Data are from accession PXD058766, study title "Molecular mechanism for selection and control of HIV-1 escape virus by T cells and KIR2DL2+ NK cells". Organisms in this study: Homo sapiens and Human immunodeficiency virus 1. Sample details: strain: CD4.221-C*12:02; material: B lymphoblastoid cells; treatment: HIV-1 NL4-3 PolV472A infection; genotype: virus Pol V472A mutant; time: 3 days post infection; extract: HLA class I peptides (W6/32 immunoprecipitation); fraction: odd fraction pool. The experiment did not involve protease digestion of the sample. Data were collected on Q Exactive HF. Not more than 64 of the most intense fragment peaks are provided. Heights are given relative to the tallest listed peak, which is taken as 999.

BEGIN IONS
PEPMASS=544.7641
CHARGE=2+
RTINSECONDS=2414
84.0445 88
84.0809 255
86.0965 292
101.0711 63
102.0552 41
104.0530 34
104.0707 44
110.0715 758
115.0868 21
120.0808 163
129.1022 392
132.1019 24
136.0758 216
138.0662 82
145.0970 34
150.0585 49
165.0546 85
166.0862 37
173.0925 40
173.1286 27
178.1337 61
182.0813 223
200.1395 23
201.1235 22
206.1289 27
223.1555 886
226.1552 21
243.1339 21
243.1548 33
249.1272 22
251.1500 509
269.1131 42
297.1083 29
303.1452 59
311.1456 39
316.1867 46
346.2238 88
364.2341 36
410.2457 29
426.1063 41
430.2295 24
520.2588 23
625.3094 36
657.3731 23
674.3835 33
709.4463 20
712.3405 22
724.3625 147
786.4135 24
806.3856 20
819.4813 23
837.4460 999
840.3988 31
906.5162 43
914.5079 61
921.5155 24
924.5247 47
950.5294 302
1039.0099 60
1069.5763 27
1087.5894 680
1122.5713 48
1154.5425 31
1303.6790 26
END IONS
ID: HVYPAGSQVM (90%)
Modified residues: none
Monoisotopic mass: 1087.5121 Da
Error: +1.5 ppm
Taxon: Homo sapiens
Measured neutral mass: 1087.514 Da
Order taken from the database: H1-G6
Explained peaks: 110.0715 [H immonium] | 136.0758 [Y immonium] | 84.0445 [Q-17 immonium] | 101.0711 [Q immonium] | 150.0585 [y1] | 625.3094 [b6] | 104.0530 [M immonium] | 840.3988 [b8] | 249.1272 [y2] | 712.3405 [b7]
Likely co-fragmented peptide: HIIGRIESY, charge 2, m/z 544.30; its peaks: 182.0813 [y1] | 251.1500 [b2] | 269.1131 [y2] | 364.2341 [b3] | 724.3625 [y6] | 819.4813 [b7] | 837.4460 [y7] | 906.5162 [b8] | 950.5294 [y8]